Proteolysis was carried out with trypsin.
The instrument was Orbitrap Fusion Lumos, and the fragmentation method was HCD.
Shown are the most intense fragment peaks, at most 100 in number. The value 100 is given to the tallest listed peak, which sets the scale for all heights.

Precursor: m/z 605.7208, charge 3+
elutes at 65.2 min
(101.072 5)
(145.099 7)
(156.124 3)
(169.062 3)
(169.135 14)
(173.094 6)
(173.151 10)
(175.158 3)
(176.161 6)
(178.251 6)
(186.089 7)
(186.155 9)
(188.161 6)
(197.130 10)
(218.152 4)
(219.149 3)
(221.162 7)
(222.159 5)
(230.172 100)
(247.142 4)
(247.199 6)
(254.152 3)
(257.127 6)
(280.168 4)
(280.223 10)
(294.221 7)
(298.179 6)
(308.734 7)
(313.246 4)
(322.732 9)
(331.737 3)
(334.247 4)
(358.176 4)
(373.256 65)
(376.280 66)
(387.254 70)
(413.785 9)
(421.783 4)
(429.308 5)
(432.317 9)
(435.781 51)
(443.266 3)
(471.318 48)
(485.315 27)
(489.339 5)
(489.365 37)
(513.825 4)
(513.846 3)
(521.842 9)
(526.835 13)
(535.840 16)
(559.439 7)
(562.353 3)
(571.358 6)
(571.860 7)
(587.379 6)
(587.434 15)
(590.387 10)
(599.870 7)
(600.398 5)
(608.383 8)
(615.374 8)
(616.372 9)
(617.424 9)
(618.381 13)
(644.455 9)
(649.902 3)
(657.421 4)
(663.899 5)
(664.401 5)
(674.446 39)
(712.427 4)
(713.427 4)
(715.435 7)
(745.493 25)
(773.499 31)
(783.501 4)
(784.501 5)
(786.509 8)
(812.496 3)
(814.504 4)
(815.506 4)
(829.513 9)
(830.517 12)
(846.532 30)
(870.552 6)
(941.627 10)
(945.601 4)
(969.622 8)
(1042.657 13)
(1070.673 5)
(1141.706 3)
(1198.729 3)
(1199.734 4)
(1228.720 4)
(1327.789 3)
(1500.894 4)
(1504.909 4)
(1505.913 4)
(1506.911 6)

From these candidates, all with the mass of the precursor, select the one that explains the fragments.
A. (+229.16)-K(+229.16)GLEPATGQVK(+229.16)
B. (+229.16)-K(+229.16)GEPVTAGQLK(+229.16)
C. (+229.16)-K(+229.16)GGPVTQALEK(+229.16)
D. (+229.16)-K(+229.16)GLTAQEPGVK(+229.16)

Answer B: (+229.16)-K(+229.16)GEPVTAGQLK(+229.16). Tally of matched b and y ions: 6 for A, 25 for B, 6 for C and 6 for D.

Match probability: 99%
Assigned peaks: 230.172 -> whole tag, 387.254 -> b3^2+, 376.280 -> y1, 435.781 -> b4^2+, 674.446 -> y4, 489.365 -> y2, 773.499 -> b3, 846.532 -> y6, 485.315 -> b5^2+, 535.840 -> b6^2+, 587.434 -> b1, 169.135 -> int PV-28, 1042.657 -> y8, 526.835 -> b6-18^2+, 941.627 -> a5, 197.130 -> int PV, 617.424 -> y3, 322.732 -> b2^2+, 829.513 -> y6-17, 644.455 -> b2, 969.622 -> b5, 145.099 -> int TA-28, 186.089 -> int GQ, 571.860 -> b7^2+ iso1, 599.870 -> b8^2+, 559.439 -> a1, 294.221 -> b1^2+, 870.552 -> b4, 298.179 -> int PVT, 257.127 -> int AGQ, 571.358 -> b7^2+, 173.094 -> int TA, 664.401 -> b9^2+ iso1, 600.398 -> y3-17, 101.072 -> imm. Q, 1070.673 -> b6, 663.899 -> b9^2+, 945.601 -> y7, 1199.734 -> b8 iso1, 358.176 -> int TAGQ, 280.168 -> int PVT-18, 657.421 -> y4-17, 1228.720 -> y10, 562.353 -> b7-18^2+, 1141.706 -> b7, 1198.729 -> b8